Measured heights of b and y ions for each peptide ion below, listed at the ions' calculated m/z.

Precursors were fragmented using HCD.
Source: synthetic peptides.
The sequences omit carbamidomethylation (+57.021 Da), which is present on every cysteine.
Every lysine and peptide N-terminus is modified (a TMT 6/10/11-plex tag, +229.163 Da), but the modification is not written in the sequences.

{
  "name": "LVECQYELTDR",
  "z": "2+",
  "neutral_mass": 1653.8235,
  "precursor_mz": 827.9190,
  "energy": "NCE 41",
  "masses": [175.1190, 290.1459, 343.2543, 391.1936, 442.3227, 504.2776, 571.3653, 633.3203, 731.3959, 796.3835, 859.4545, 924.4421, 1022.5178, 1084.4728, 1151.5604, 1213.5154, 1264.6445, 1312.5837],
  "heights": [100, 9, 68, 9, 35, 25, 45, 6, 22, 8, 33, 6, 9, 13, 10, 8, 1, 10],
  "annotation": ["y1", "y2", "b1", "y3", "b2", "y4", "b3", "y5", "b4", "y6", "b5", "y7", "b6", "y8", "b7", "y9", "b8", "y10"]
}

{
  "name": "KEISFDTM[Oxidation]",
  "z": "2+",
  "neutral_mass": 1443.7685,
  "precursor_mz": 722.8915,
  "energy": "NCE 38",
  "masses": [166.0532, 267.1009, 458.7970, 532.3312, 587.4281, 589.8447, 640.3685, 716.4707, 829.5547, 916.5868, 1178.6821],
  "heights": [10, 8, 17, 7, 4, 100, 12, 7, 4, 4, 8],
  "annotation": ["y1", "y2", "b4 2+", "b5 2+", "b1", "b6 2+", "b7 2+", "b2", "b3", "b4", "b6"]
}

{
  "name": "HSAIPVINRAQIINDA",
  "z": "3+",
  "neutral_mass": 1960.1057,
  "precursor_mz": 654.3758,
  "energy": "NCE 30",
  "masses": [205.0819, 227.6342, 263.1528, 319.1248, 319.6948, 367.2291, 368.2212, 417.7554, 432.2089, 454.2611, 525.2983, 545.2930, 609.3694, 638.3823, 644.8880, 662.3726, 708.9173, 765.4593, 822.0013, 834.5035, 879.0228, 936.5363, 1014.5327, 1127.6167, 1323.7379],
  "heights": [24, 2, 11, 18, 18, 9, 12, 7, 8, 6, 45, 3, 15, 90, 9, 3, 87, 100, 71, 7, 29, 4, 6, 6, 5],
  "annotation": ["y2", "b2 2+", "b3 2+", "y3", "b4 2+", "b1", "b5 2+", "b6 2+", "y4", "b2", "b3", "y5", "b9 2+", "b4", "b10 2+", "y12 2+", "b11 2+", "b12 2+", "b13 2+", "b6", "b14 2+", "b15 2+", "y9", "y10", "y12"]
}